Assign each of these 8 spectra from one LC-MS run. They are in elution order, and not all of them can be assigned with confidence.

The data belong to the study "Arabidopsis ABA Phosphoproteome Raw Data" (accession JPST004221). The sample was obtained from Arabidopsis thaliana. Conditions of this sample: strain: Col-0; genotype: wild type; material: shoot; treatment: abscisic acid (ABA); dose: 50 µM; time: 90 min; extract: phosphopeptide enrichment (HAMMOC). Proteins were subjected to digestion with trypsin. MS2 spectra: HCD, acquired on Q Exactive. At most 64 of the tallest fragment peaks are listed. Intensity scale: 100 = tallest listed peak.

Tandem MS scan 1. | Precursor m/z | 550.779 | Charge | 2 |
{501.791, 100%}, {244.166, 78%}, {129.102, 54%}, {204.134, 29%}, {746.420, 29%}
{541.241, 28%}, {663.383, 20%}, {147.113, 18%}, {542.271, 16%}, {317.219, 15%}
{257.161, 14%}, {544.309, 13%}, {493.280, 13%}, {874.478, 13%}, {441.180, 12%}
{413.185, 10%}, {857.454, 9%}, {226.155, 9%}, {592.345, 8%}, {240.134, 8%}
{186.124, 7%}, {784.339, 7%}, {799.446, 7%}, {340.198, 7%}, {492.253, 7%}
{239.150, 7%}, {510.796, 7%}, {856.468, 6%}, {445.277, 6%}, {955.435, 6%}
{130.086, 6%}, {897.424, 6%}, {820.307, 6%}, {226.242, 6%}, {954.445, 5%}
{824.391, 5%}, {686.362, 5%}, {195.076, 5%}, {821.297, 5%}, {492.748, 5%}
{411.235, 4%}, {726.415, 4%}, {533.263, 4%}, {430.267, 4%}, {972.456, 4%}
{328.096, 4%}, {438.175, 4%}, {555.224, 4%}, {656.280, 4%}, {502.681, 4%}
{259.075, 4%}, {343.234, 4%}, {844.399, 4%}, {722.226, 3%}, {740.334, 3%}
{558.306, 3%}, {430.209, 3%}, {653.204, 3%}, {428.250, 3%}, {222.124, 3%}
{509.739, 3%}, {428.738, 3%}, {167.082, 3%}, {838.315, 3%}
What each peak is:
precursor-H3PO4(2+): 501.791
y1-H2O: 129.102
y2: 204.134
y7-H3PO4: 746.420
y6: 663.383
y1: 147.113
precursor-NH3(2+): 542.271
y3: 317.219
b2: 257.161
y8-H3PO4: 874.478
y5: 592.345
b2-NH3: 240.134
y2-H2O: 186.124
b6: 784.339
b7-H3PO4: 799.446
b3-H3PO4: 340.198
b2-H2O: 239.150
b8-H3PO4: 856.468
y4: 445.277
y8-NH3: 955.435
y1-NH3: 130.086
b7: 897.424
b8: 954.445
b6-H3PO4: 686.362
b4-H3PO4: 411.235
y8: 972.456
b3: 438.175
b5: 656.280
y7: 844.399
b5-H3PO4: 558.306
y4-NH3: 428.250
b8-H3PO4(2+): 428.738
What it could be:
1. KQT(ph)AFQLGK 99%
Calculated monoisotopic mass: 1099.5427 Da
Intensity explained: 61%
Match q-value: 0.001
Termini: one end was not made by the enzyme
Order not fixed by the main ion series: none

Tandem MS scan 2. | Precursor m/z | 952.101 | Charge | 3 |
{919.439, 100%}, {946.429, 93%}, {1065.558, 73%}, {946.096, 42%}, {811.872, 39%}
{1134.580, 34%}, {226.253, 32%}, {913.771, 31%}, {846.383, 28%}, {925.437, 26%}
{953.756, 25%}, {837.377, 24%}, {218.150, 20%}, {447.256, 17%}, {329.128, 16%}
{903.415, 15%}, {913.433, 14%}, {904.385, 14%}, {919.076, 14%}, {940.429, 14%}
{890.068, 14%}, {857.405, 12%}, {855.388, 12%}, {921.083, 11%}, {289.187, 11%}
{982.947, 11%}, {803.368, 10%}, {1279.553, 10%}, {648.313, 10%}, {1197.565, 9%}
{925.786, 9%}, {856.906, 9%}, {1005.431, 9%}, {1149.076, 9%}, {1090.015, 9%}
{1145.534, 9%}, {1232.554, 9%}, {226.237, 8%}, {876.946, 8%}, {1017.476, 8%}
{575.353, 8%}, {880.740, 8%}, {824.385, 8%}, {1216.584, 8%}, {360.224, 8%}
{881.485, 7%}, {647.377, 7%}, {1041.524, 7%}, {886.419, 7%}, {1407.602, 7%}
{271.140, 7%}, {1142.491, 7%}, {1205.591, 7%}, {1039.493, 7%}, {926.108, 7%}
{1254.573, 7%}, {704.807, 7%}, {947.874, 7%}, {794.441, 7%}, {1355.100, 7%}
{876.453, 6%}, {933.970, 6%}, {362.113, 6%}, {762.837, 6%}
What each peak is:
precursor-H3PO4(3+): 919.439
precursor-NH3(3+): 946.429
y11: 1065.558
precursor-H2O(3+): 946.096
b14(2+): 811.872
y12-H3PO4: 1134.580
b15-H3PO4(2+): 846.383
y17(2+): 925.437
y2: 218.150
y5: 447.256
b3-H2O: 329.128
y25(3+): 919.076
y24(3+): 890.068
y16(2+) isotope: 857.405
y3: 289.187
y18(2+): 982.947
b14-NH3(2+): 803.368
b11: 1279.553
y22(2+): 1197.565
y16(2+): 856.906
b9: 1005.431
y20(2+): 1090.015
y21-NH3(2+): 1145.534
y12: 1232.554
y4: 360.224
y7: 647.377
b12: 1407.602
b10: 1142.491
y23-H3PO4(2+): 1205.591
y19(2+): 1039.493
y23(2+): 1254.573
y8: 794.441
y17-H3PO4(2+): 876.453
int. SC(cam)N: 362.113
What it could be:
1. VSC(cam)NSQTLDHHQSKS(ph)PSSFSISAAAK 98%
Calculated monoisotopic mass: 2853.2753 Da
Intensity explained: 67%
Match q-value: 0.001
Order not fixed by the main ion series: S5-Q6, S13-K14, P16-S18, S20-I21, A25-K26

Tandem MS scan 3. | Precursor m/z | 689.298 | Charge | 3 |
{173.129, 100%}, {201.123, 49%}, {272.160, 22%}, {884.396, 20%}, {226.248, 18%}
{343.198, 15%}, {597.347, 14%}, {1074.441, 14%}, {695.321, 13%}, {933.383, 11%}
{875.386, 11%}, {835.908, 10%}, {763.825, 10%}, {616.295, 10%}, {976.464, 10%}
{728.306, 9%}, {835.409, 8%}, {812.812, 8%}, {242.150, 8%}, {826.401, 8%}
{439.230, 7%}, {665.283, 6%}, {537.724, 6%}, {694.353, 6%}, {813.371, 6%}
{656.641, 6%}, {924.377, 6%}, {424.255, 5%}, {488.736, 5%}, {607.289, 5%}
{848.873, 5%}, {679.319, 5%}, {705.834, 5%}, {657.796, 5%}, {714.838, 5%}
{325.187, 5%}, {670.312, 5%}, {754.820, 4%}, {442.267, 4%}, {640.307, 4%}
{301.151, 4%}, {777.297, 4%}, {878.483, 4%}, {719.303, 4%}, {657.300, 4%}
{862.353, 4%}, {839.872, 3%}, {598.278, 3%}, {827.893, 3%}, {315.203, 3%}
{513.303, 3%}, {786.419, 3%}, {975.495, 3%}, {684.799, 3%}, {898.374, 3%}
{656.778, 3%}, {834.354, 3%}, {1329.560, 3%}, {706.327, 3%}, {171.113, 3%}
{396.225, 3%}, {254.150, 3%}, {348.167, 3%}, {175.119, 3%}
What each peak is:
a2: 173.129
b2: 201.123
b3: 272.160
y18-H3PO4(2+): 884.396
b4: 343.198
y6-H3PO4: 597.347
y9: 1074.441
y6: 695.321
y18(2+): 933.383
y15-H3PO4(2+): 763.825
y12-H3PO4(2+): 616.295
y9-H3PO4: 976.464
y14-H3PO4(2+): 728.306
y15(2+): 812.812
int. VAA: 242.150
y12(2+): 665.283
y9(2+): 537.724
precursor-H3PO4(3+): 656.641
y18-H2O(2+): 924.377
b5-H2O: 424.255
y9-H3PO4(2+): 488.736
y17-H3PO4(2+): 848.873
b4-H2O: 325.187
b5: 442.267
y14(2+): 777.297
y16(2+): 862.353
a4: 315.203
b6: 513.303
y12: 1329.560
int. VA: 171.113
b3-H2O: 254.150
y6(2+): 348.167
What it could be:
1. TVAAVAGS(ph)PGTPTT(ph)PGS(ph)ARK 70%
2. TVAAVAGS(ph)PGTPT(ph)TPGS(ph)ARK 20%

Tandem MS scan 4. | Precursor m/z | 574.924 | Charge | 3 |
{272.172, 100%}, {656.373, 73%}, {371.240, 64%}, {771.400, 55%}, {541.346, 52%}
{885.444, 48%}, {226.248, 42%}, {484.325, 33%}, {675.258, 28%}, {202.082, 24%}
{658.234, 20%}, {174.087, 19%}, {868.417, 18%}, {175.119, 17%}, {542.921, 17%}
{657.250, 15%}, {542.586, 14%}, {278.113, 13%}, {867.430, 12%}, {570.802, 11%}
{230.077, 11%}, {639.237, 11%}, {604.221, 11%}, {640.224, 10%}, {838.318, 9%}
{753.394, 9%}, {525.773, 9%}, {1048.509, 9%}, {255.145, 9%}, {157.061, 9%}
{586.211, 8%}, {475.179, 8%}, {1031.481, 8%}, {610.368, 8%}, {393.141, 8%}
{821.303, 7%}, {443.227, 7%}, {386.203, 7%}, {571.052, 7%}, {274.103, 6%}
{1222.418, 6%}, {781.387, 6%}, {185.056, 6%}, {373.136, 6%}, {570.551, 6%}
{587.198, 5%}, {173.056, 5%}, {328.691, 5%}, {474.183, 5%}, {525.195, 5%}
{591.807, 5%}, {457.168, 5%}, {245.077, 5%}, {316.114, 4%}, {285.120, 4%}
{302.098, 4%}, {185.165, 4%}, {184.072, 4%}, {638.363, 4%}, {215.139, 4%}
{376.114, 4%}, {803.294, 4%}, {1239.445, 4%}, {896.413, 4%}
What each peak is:
y2: 272.172
y6: 656.373
y3: 371.240
y7: 771.400
y5: 541.346
y8: 885.444
y4: 484.325
b7: 675.258
b2: 202.082
b7-NH3: 658.234
a2: 174.087
y8-NH3: 868.417
y1: 175.119
b7-H2O: 657.250
int. YN: 278.113
y8-H2O: 867.430
int. ND: 230.077
b6: 604.221
b8: 838.318
y7-H2O: 753.394
y9: 1048.509
y2-NH3: 255.145
b6-H2O: 586.211
b5: 475.179
y9-NH3: 1031.481
int. YND: 393.141
b8-NH3: 821.303
y8(2+): 443.227
y7(2+): 386.203
int. TGD: 274.103
b12-NH3: 1222.418
b2-NH3: 185.056
int. GDEA: 373.136
b6-NH3: 587.198
int. GD: 173.056
y6(2+): 328.691
b5-H2O: 457.168
int. DE: 245.077
int. DEA: 316.114
b3-H2O: 285.120
int. GDE: 302.098
b2-H2O: 184.072
b12: 1239.445
What it could be:
1. NSTGDEAYNDN(deam)GLVPR 99%
Calculated monoisotopic mass: 1721.7493 Da
Intensity explained: 80%
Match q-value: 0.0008
Order not fixed by the main ion series: N1-S2, T3-D5

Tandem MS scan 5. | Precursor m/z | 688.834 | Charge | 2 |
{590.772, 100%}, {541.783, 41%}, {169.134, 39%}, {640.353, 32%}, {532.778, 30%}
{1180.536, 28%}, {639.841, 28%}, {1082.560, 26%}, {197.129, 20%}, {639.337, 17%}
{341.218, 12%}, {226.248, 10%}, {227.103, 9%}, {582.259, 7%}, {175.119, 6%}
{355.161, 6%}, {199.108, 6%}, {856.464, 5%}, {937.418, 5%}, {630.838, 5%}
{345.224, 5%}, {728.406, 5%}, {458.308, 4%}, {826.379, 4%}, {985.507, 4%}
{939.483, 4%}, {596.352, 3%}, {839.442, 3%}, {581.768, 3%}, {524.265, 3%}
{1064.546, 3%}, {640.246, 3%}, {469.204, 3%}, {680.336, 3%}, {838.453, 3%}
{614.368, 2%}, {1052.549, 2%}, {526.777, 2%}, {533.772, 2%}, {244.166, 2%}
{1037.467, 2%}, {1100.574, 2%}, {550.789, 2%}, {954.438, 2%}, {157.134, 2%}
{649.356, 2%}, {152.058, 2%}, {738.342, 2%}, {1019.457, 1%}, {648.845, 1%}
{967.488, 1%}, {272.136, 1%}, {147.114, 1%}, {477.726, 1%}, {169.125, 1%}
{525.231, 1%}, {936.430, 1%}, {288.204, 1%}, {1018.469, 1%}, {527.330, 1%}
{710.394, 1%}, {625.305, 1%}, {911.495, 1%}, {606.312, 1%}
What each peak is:
y10(2+): 590.772
y10-H3PO4(2+): 541.783
a2: 169.134
y10: 1180.536
precursor-H3PO4(2+): 639.841
y10-H3PO4: 1082.560
b2: 197.129
int. PE: 227.103
y10-NH3(2+): 582.259
y1: 175.119
int. PEQ: 355.161
int. PE-CO: 199.108
y8-H3PO4: 856.464
y8-NH3: 937.418
y3: 345.224
y7-H3PO4: 728.406
y4: 458.308
y7: 826.379
y9-H3PO4: 985.507
y10-H2O(2+): 581.768
int. PEQN: 469.204
y6-H3PO4: 614.368
y8: 954.438
y8(2+): 477.726
y8-H2O: 936.430
y2: 288.204
y5-H3PO4: 527.330
y5: 625.305
What it could be:
1. PVPEQNSS(ph)LGLR 95%
Calculated monoisotopic mass: 1375.6497 Da
Intensity explained: 69%
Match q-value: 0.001
Order not fixed by the main ion series: P1-V2, P3-E4, N6-S7

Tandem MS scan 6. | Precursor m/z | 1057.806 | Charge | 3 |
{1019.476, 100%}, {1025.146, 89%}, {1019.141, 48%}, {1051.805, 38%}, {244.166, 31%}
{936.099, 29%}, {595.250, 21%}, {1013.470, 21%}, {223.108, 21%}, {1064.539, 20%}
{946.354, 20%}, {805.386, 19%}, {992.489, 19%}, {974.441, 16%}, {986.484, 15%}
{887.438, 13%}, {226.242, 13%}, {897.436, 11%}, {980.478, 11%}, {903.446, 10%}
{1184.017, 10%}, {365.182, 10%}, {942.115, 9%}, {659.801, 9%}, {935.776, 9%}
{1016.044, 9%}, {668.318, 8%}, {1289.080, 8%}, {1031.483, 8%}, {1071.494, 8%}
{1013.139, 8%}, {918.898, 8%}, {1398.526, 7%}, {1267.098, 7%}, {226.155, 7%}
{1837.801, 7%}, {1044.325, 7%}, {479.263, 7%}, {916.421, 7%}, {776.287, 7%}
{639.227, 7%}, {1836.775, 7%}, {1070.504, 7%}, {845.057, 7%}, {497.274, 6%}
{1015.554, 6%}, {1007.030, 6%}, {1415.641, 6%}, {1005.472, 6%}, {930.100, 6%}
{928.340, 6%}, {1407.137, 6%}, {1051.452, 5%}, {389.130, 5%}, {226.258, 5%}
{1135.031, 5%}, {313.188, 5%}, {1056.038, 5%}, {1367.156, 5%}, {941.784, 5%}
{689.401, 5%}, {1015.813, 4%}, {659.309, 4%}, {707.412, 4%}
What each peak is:
precursor-H3PO4(3+): 1025.146
precursor-H2O(3+): 1051.805
y2: 244.166
y24(3+): 936.099
y5: 595.250
a2: 223.108
y18(2+): 1064.539
b9-H3PO4: 946.354
y7: 805.386
y25(3+): 974.441
y15(2+): 887.438
b20(2+): 1184.017
y11-NH3(2+): 659.801
y11(2+): 668.318
b22(2+): 1289.080
b16(2+): 918.898
b12: 1398.526
y21(2+): 1267.098
y2-H2O: 226.155
b9: 1044.325
y8-NH3: 916.421
b7: 776.287
b6: 639.227
b16: 1836.775
y9: 1070.504
y5-H3PO4: 497.274
y18-H3PO4(2+): 1015.554
b25-H3PO4(2+): 1415.641
b18(2+): 1051.452
int. N(deam)GTD: 389.130
b20-H3PO4(2+): 1135.031
y3-H3PO4: 313.188
y11-H2O(2+): 659.309
y7-H3PO4: 707.412
What it could be:
1. SYN(deam)GTDHS(ph)TPTRPIIDQHHQPLPSS(ph)PK 90%
Calculated monoisotopic mass: 3170.3860 Da
Intensity explained: 55%
Order not fixed by the main ion series: S1-Y2, G4-D6, S8-T9, P10-R12, P13-D16, Q17-H18, H19-Q20, P21-L22, P23-S25, P26-K27

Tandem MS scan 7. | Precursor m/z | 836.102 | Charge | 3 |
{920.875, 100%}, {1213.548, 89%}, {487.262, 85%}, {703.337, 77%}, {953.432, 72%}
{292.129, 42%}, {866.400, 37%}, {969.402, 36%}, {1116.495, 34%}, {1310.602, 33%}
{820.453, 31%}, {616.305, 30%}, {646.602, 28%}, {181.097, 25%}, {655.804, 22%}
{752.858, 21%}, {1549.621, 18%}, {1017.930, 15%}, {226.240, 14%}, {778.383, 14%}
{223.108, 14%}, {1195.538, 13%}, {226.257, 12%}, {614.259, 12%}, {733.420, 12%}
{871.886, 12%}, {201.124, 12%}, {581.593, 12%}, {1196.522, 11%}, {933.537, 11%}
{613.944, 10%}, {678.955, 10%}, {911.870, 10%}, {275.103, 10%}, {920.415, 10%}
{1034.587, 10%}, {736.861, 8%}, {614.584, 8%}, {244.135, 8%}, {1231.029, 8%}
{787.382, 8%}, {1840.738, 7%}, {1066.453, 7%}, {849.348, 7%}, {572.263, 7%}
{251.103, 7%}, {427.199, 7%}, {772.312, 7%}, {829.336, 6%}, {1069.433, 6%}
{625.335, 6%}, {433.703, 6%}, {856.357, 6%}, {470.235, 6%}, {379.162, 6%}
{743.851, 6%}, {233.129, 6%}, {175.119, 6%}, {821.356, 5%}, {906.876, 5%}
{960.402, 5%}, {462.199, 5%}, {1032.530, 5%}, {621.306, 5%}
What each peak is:
y8: 820.453
b15-H2O(2+): 778.383
y7: 733.420
a2: 201.124
y9: 933.537
y10: 1034.587
b14(2+): 736.861
b15(2+): 787.382
y1: 175.119
y20(2+): 1032.530
What it could be:
1. DITLSSVHHDGT(-h2o)VQTISGSSTILR 10%
2. DITLS(-h2o)SVHHDGTVQTISGSSTILR 10%
3. DITLSS(-h2o)VHHDGTVQTISGSSTILR 10%
4. DITLSSVHHD(-h2o)GTVQTISGSSTILR 5%

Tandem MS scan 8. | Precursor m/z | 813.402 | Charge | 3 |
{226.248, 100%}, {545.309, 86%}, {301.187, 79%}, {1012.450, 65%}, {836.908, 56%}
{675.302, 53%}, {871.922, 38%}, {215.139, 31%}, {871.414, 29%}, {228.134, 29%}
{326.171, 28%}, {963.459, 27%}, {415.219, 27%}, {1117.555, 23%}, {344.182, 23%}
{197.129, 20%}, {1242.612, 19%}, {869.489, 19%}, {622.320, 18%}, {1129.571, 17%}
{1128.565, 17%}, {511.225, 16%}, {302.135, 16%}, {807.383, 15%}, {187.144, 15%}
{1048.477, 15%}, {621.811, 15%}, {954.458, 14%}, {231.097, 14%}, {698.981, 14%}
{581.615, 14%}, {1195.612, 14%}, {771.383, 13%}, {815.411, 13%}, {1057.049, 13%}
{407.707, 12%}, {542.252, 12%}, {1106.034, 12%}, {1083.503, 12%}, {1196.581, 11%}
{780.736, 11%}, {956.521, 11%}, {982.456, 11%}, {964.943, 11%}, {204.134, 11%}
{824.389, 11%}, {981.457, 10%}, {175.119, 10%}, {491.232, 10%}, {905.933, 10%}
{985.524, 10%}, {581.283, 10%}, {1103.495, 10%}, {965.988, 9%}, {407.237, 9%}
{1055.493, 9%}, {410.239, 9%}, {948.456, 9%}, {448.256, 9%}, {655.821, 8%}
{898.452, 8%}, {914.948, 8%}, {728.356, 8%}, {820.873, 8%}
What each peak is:
y5: 545.309
y3: 301.187
b2: 228.134
y13: 1242.612
y9: 869.489
y12 isotope: 1129.571
y12: 1128.565
y13(2+): 621.811
b8-H3PO4: 815.411
y22-H3PO4(2+): 1057.049
b10(2+): 542.252
y22(2+): 1106.034
b10: 1083.503
b11: 1196.581
precursor-H3PO4(3+): 780.736
y10: 956.521
y2: 204.134
b10-H3PO4: 985.524
y20(2+): 965.988
b4-H3PO4: 410.239
y4: 448.256
b12(2+): 655.821
b19-H3PO4(2+): 898.452
What it could be:
1. VQS(ph)LGNHPVAINN(deam)GSGPGIPFPGK 90%
Calculated monoisotopic mass: 2437.1791 Da
Intensity explained: 34%
Order not fixed by the main ion series: V1-Q2, S3-L4, G5-A10, N13-G14, G16-I19, G23-K24